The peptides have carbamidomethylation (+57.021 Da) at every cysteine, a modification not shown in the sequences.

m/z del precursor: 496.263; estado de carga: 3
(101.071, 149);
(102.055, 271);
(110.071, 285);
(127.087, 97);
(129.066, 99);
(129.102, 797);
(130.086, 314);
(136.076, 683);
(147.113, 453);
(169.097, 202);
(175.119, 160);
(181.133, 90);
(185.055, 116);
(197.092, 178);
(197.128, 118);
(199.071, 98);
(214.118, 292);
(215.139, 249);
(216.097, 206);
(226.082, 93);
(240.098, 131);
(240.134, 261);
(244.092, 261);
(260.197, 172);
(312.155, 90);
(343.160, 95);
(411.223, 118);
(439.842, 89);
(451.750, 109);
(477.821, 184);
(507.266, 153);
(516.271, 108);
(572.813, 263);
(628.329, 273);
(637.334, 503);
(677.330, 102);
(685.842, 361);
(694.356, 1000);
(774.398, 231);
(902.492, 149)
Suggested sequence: VNELEKEEQQLK (confidence 0.99)
Formula: C63H107N17O24 | Theoretical neutral mass: 1485.7675 Da | Cleavages seen: 8 of 11 | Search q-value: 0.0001 | Source protein: ATPase inhibitor, mitochondrial (bma-mai-2, A0A0H5S4E0) | Species: Brugia malayi | Precursor neutral mass: 1485.767 Da | Residues the ladder does not order: E7-Q10
Annotation: immonium Q = 101.071; immonium E = 102.055; y1-H2O = 129.102; y1-NH3 = 130.086; y1 = 147.113; b2-NH3 = 197.092; b2 = 214.118; int NE-CO = 216.097; int NE-H2O = 226.082; int NE = 244.092; y2 = 260.197; b3 = 343.160; y7++ = 451.750; y8-H2O++ = 507.266; y8++ = 516.271; y9++ = 572.813; y5-NH3 = 628.329; y10++ = 637.334; y11-NH3++ = 685.842; y11++ = 694.356; y6 = 774.398; y7 = 902.492

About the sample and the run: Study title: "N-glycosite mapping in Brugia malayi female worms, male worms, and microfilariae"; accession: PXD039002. The sample derives from Brugia malayi. Sample details: material: whole worms; time: adult male; treatment: PNGase F deglycosylation in 18O water; extract: total tryptic peptides (no enrichment). The peptides result from digestion with trypsin. MS used: Q Exactive.